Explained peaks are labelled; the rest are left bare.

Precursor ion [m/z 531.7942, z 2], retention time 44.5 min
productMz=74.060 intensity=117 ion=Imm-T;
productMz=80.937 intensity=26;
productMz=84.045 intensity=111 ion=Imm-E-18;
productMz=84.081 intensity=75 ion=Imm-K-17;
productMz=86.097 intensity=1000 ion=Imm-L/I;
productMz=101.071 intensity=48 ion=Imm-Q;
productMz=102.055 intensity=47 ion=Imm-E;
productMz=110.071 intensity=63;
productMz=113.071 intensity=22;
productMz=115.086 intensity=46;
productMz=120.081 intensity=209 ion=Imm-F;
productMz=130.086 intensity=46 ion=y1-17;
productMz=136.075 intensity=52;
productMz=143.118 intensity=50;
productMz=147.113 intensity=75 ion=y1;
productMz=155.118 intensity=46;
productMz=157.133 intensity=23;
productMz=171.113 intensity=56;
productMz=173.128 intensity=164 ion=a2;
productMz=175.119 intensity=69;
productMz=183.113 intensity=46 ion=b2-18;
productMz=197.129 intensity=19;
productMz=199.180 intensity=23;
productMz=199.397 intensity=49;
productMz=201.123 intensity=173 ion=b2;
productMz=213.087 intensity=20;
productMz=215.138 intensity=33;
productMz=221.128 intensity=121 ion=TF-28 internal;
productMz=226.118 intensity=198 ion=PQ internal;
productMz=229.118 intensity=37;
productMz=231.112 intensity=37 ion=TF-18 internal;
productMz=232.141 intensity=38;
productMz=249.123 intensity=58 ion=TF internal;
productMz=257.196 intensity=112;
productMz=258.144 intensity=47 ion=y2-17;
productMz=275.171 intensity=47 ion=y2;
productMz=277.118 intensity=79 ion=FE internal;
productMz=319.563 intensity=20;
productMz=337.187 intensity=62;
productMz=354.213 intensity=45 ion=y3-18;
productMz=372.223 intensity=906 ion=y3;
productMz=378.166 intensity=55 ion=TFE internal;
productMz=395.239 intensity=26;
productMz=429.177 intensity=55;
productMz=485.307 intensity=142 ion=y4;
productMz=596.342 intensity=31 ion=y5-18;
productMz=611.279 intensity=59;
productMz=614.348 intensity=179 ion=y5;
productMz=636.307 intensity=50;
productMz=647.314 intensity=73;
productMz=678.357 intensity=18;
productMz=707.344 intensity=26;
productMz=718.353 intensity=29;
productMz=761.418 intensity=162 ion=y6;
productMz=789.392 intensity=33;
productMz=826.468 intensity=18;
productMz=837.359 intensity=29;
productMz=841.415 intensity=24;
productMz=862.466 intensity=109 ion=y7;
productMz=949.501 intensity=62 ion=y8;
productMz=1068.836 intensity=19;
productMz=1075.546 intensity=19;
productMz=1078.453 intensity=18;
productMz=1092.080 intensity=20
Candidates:
  LSTFEIPQK (firm)
Error: -1.8 ppm
Backbone bonds with an ion: 8 of 8
Protein's organism: Schistosoma mansoni

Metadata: The material is from Schistosoma mansoni. Sample details: material: esophageal fragment of adult worm; time: adult, 45 days after mouse infection. Digestion: trypsin. Which instrument? Q Exactive HF.